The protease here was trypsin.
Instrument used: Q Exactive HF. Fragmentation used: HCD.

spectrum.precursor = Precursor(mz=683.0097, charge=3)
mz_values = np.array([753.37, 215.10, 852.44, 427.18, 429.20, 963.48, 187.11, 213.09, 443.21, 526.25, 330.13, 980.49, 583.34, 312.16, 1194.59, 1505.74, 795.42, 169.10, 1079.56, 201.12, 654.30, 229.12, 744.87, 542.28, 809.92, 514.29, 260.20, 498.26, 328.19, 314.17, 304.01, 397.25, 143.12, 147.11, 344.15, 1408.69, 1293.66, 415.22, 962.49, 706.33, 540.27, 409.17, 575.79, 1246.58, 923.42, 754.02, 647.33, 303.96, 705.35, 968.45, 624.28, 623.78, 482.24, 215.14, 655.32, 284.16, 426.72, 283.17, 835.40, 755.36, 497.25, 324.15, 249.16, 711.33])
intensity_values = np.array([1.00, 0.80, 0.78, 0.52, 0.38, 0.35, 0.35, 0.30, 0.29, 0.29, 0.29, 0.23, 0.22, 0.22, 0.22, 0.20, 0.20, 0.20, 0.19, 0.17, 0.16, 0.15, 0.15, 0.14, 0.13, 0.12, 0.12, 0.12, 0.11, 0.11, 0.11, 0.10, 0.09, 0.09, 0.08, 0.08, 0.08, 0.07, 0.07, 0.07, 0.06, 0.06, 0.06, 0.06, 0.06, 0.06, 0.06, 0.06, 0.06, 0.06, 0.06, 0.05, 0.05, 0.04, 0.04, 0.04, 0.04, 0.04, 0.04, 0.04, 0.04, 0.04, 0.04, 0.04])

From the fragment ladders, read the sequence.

Precursor (3+) at m/z 683.0097: neutral mass 2046.007 Da.

The y series goes from the C-terminus, and its starting value is water plus a proton (19.018):
y1 147.11: +128.09 = K
y2 260.20: +113.09 = L/I
y3 397.25: +137.05 = H
y4 583.34: +186.09 = W
y6 795.42: +212.08 = possibly D + P (order not shown)
y7 852.44: +57.02 = G
y8 980.49: +128.05 = Q
y9 1079.56: +99.07 = V
y10 1194.59: +115.03 = D
y11 1293.66: +99.07 = V
y12 1408.69: +115.03 = D
y13 1505.74: +97.05 = P
The whole peptide (MH+) lies 541.27 above the last y ion, matching an unresolved gap

Reading from the N-terminal end, the b series starts at a proton (1.007):
b2 215.10: +214.09 = possibly D + V (order not shown)
b3 314.17: +99.07 = V
b4 429.20: +115.03 = D
b5 542.28: +113.08 = L/I
b? 968.45: +426.17 = an unresolved gap

So far the sequence reads [214.09 Da]VDLPDVDVQG[212.08 Da]WHLK, with masses in place of the unread parts. L = Leu or Ile.

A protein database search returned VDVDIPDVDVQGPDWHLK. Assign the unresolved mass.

VD accounts for the 214.09 gap (calc. 214.095).
PD accounts for the 212.08 gap (calc. 212.080).
Peptide mass: 2046.006 Da (calculated).

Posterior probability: 90%
Alternatives: VDIDVPDVDVQGPDWHLK, 5%
Peak identities (first sequence):
ion	m/z
y1	147.11
a2	187.11
int. DI-28	201.12
int. PD	213.09
b2	215.10
int. DI	229.12
y2	260.20
int. PDV	312.16
b3	314.17
int. WH	324.15
int. VDI	328.19
int. DVD	330.13
y3	397.25
y7(2+)	426.72
int. PDVD	427.18
b4	429.20
int. DVDI	443.21
y8-17(2+)	482.24
a5	514.29
int. PDVDV	526.25
b5	542.28
y4	583.34
y11(2+)	647.33
y13-17(2+)	744.87
y13(2+)	753.37
y6	795.42
y14(2+)	809.92
y7	852.44
y8-18	962.49
y8-17	963.48
b9	968.45
y8	980.49
y9	1079.56
y10	1194.59
y11	1293.66
y12	1408.69
y13	1505.74